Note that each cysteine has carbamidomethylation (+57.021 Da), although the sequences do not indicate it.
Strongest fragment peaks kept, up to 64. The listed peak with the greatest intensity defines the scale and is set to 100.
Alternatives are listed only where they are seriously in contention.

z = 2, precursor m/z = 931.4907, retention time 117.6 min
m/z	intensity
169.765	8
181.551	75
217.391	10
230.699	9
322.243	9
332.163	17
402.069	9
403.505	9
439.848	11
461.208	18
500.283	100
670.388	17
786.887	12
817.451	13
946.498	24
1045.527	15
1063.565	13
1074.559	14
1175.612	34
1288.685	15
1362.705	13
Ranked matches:
1) M(ox)ALELLTQEFGIPVER: 99%
Modified residues: oxidation on M1 | Mass error: +0.7 ppm | Explained intensity: 63% | Bond coverage: 9 of 15 | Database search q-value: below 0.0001 | Protein match: Alanine--tRNA ligase, cytoplasmic (Aars1, Q8BGQ7) | Residues: 117-132 | Precursor neutral mass: 1860.967 Da | Residues whose order the peaks leave open: M1-L3, G11-I12, P13-R16
Assigned peaks: 500.283: y4 | 670.388: y6 | 817.451: y7 | 946.498: y8 | 1074.559: y9 | 1175.612: y10 | 1288.685: y11 | 332.163: b3 | 461.208: b4 | 1045.527: b9 | 1362.705: b12

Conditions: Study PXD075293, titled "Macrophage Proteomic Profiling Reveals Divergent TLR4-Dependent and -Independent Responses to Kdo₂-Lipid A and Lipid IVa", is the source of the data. Source species: Mus musculus. Sample conditions: strain: immortalized bone-marrow-derived macrophages (iBMDM); material: cells; genotype: wild type; treatment: Pam3CSK4 priming then transfected Kdo2-lipid A (double stimulation); time: 6 h priming then 24 h transfection. Cleavage enzyme: trypsin. Note that the data were acquired on LTQ Orbitrap Elite with HCD fragmentation.